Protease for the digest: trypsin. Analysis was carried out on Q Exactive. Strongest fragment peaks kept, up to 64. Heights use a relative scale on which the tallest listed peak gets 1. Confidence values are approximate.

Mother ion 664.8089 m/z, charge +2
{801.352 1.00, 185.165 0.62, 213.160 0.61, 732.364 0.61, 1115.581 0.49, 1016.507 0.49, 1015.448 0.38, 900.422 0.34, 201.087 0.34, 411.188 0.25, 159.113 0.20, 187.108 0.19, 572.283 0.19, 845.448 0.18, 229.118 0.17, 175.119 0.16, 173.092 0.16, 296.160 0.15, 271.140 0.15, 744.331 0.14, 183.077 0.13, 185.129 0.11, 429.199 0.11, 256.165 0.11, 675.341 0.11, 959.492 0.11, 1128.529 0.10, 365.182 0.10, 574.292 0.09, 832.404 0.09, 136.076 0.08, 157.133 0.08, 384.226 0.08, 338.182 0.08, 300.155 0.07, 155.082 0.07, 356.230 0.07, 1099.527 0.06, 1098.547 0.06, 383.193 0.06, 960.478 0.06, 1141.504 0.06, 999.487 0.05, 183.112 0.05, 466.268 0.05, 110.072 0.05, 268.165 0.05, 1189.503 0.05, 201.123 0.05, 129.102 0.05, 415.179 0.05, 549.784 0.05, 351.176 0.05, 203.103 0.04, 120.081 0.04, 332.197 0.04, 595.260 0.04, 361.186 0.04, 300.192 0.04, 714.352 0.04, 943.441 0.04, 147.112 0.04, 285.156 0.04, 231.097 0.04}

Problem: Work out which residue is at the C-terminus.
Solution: Arginine, symbol R.

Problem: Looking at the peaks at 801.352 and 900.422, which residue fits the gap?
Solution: Difference 99.070, in line with valine (V) (residue mass 99.068).

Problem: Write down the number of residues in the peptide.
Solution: It has 12 residues.

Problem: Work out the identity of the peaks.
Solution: 175.119 (y1), 338.182 (y2), 572.283 (y4), 744.331 (y6), 801.352 (y7), 900.422 (y8), 1015.448 (y9), 1128.529 (y10), 201.087 (b2), 429.199 (b4), 183.077 (b2-H2O), 296.160 (b3-H2O), 411.188 (b4-H2O), 173.092 (a2), 300.155 (internal ALD), 136.076 (imm(Y))

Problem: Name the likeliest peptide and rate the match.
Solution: EALDVGGDYAYR - 0.99

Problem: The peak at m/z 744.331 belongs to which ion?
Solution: Peak at m/z 744.331, assigned y6: the last 6 residues (GDYAYR), charge 1+.

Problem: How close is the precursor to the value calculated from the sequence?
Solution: Since the calculated m/z is 664.8095, the error works out to -0.9 ppm.